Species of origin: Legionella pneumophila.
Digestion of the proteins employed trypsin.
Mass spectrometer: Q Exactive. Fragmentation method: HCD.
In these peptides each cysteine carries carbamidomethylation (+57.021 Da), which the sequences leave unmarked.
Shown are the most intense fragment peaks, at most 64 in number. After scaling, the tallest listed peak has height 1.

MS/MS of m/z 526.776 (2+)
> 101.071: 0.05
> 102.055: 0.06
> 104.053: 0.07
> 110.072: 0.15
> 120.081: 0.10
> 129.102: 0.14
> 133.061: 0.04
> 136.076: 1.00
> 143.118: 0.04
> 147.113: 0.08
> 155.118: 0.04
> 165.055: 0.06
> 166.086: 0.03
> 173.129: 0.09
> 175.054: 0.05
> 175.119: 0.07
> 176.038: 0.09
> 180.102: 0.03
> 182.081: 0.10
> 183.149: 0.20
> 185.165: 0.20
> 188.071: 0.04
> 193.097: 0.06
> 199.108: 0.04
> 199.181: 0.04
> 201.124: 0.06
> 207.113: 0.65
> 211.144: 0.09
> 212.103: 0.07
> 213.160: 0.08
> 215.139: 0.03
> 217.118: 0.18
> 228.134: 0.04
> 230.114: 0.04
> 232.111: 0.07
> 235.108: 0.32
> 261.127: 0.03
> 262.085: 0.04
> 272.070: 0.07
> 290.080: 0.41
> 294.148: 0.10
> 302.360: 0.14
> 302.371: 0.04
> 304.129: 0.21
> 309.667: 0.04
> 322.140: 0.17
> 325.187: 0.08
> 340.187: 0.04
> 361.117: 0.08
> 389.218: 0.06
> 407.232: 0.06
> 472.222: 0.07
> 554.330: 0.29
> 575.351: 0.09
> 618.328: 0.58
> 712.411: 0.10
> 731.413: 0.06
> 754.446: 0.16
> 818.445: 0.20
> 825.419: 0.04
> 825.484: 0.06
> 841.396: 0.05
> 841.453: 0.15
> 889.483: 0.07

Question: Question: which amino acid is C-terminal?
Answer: Lysine, symbol K.

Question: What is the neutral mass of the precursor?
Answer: First m/z − 1.00728, then × 2: 1051.537 Da.

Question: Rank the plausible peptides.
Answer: YASLPNIM(+15.99)K
ID confidence: 0.99

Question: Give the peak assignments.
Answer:
104.053  immonium M
129.102  y1-H2O
136.076  immonium Y
147.113  y1
173.129  internal SL-CO
183.149  internal LP-CO
201.124  internal SL
207.113  a2
211.144  internal LP
212.103  internal PN
228.134  internal NI
235.108  b2
261.127  internal IM(+15.99)
294.148  y2
304.129  b3-H2O
309.667  y5²⁺
322.140  b3
325.187  internal LPN
407.232  y3
472.222  internal PNIM(+15.99)
554.330  y5-CH4SO
618.328  y5
731.413  y6
754.446  y7-CH4SO
818.445  y7
825.484  y8-CH4SO
889.483  y8

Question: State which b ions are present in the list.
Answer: b2 and b3.